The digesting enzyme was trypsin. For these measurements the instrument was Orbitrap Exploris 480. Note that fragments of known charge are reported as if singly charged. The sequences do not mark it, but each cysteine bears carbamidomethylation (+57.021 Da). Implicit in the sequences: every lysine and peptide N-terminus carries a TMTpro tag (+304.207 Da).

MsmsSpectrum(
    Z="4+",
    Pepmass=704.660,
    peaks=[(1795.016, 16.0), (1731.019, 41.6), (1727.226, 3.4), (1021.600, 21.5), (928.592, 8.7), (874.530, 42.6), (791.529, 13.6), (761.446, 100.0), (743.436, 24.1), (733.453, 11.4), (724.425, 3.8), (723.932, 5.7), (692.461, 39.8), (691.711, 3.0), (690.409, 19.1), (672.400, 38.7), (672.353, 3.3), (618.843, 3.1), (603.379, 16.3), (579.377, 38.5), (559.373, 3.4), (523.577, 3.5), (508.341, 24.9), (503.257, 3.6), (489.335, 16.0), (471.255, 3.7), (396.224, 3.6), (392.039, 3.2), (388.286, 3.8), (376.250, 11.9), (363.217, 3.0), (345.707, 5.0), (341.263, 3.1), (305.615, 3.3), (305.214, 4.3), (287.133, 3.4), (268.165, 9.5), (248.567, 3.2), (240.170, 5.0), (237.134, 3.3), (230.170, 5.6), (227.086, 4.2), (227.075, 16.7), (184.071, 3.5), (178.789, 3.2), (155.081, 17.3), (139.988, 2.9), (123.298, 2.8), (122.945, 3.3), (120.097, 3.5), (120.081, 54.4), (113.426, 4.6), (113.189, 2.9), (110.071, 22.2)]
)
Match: AINSAIFPGIQGGPLM(ox)HVIAGK (0.98)
Modifications: oxidation on M16 | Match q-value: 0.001 | Measured neutral mass: 2814.611 Da
Ions assigned:
110.071 → immonium H
120.081 → immonium F
155.081 → int PG
237.134 → int HV
268.165 → int PGI
305.214 → tag ion
376.250 → b1
396.224 → int PGIQ
489.335 → b2
508.341 → y2
579.377 → y3
603.379 → b3
672.400 → b4-H2O
690.409 → b4
692.461 → y4
733.453 → a5
743.436 → b5-H2O
761.446 → b5
791.529 → y5
874.530 → b6
928.592 → y6
1021.600 → b7
1731.019 → y15-CH4SO
1795.016 → y15